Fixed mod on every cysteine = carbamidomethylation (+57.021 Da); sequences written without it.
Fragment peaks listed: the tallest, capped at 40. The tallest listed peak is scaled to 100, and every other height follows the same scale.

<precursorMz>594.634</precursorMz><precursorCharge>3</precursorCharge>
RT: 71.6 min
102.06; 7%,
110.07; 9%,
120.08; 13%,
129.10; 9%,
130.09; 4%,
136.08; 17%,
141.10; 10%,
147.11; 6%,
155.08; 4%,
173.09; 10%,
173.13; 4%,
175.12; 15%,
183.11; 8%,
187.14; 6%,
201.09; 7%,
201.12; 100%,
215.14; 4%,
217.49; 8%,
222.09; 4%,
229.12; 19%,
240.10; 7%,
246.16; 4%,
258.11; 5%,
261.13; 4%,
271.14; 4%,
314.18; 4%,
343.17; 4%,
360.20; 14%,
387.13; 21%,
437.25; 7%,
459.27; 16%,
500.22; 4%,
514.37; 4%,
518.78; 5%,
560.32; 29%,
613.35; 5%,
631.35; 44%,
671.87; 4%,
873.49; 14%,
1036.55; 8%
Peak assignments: 175.12 y1 | 246.16 y2 | 360.20 y3 | 459.27 y4 | 560.32 y5 | 631.35 y6 | 873.49 y7 | 437.25 y7++ | 1036.55 y8 | 518.78 y8++ | 229.12 b2 | 343.17 y3-NH3 | 613.35 y6-H2O | 201.12 a2 | 155.08 AT-H2O internal | 173.09 AT internal | 240.10 EQ-H2O internal | 258.11 EQ internal | 261.13 M[Oxidation]L internal | 314.18 K[GG]A internal | 102.06 E immonium | 136.08 Y immonium
Top hit: DLEQM[Oxidation]LYK[GG]ATVNAR, very strong, 99%
Mods: oxidation on M5 and a diglycine remnant of ubiquitin on K8 | Chemical formula: C75H124N22O26S | Backbone bonds with an ion: 9 of 13 | Source protein: Coiled-coil domain-containing protein 77 (CCDC77, Q9BR77) | Protein positions: 433-446 | Species: Homo sapiens | Measured neutral mass: 1780.880 Da | Order not shown by the fragments: D1-L2, E3-L6

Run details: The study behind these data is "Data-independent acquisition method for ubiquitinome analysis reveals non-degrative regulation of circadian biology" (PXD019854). The sample was taken from Homo sapiens. Conditions of this sample: strain: U2OS; material: cells; treatment: MG132 (proteasome inhibitor); dose: 10 µM; time: 4 h; medium: DMEM with 10% fetal bovine serum; extract: diGly (K-ε-GG) antibody enrichment; fraction: pool P2. Digestion: trypsin. Setup: Q Exactive, HCD.